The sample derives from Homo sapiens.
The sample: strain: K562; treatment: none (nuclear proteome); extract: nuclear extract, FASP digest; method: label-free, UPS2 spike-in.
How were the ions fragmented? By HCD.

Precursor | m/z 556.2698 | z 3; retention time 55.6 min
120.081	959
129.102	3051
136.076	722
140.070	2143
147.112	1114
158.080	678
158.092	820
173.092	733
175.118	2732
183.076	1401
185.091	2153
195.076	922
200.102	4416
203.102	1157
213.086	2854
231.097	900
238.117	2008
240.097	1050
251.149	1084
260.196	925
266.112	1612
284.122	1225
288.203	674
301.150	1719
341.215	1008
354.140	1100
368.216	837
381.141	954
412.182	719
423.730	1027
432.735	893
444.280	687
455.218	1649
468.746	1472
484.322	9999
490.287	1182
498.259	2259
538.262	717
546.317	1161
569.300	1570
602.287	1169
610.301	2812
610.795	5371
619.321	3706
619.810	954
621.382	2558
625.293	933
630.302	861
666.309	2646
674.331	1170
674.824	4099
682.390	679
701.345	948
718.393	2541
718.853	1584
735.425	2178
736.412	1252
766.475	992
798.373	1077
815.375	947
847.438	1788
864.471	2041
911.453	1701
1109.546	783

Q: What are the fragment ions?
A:
y1 175.118
y2 288.203
y4 484.322
y5 621.382
y6 735.425
y6²⁺ 368.216
y7 864.471
y7²⁺ 432.735
y8²⁺ 498.259
y9 1109.546
y12²⁺ 718.853
b2 231.097
y1-NH3 158.092
y6-NH3 718.393
y7-NH3 847.438
y7-H2O²⁺ 423.730
y10-H2O²⁺ 610.301
y10-NH3²⁺ 610.795
y11-H2O²⁺ 674.331
y11-NH3²⁺ 674.824
b2-H2O 213.086
b3-H2O 284.122
b4-H2O 412.182
a2 203.102
TA internal 173.092
AQ internal 200.102
TAQ internal 301.150

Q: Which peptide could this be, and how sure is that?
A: ETAQQNMENHPVIR, 0.99

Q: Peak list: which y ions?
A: y1, y2, y4, y5, y6, y7, y8, y9 and y12.

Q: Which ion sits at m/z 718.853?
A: m/z 718.853 is y12²⁺: the last 12 residues (AQQNMENHPVIR), charge 2+.

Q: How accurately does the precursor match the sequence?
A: Referenced to the computed m/z of 556.2704, the error is -1.0 ppm.

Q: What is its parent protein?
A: Cleavage stimulation factor subunit 1 (CSTF1, Q05048), residues 154 to 167.